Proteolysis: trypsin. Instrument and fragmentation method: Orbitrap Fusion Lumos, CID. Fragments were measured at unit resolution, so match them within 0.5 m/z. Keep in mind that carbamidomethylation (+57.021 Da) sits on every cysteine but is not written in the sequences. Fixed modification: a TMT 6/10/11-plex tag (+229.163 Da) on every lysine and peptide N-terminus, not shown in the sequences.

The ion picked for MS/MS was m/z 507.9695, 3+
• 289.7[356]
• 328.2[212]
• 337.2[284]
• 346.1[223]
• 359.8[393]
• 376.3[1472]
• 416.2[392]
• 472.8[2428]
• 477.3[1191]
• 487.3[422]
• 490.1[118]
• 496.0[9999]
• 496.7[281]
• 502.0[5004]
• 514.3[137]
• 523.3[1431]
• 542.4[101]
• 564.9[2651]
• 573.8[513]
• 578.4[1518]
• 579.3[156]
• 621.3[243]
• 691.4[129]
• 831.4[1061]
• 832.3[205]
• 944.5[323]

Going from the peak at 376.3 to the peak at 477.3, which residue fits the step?
Observed difference: 101.0. Matching residue: threonine (T). Residue mass: 101.0.

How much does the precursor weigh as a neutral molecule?
The value is 1520.887 Da, the product of (m/z − 1.00728) and 3.

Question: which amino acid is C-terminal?
K, that is, lysine.

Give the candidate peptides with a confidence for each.
1. DEFPLLTTK: high

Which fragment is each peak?
502.0 (parent-H2O^3); 564.9 (b8-H2O^2); 472.8 (b6^2); 578.4 (y3); 376.3 (y1); 523.3 (b7^2); 477.3 (y2); 831.4 (b5); 573.8 (b8^2); 359.8 (b4^2); 416.2 (b5^2); 289.7 (y3^2); 944.5 (b6); 337.2 (y4-H2O^2); 621.3 (b3); 346.1 (y4^2); 832.3 (b5 13C); 579.3 (y3 13C); 691.4 (y4)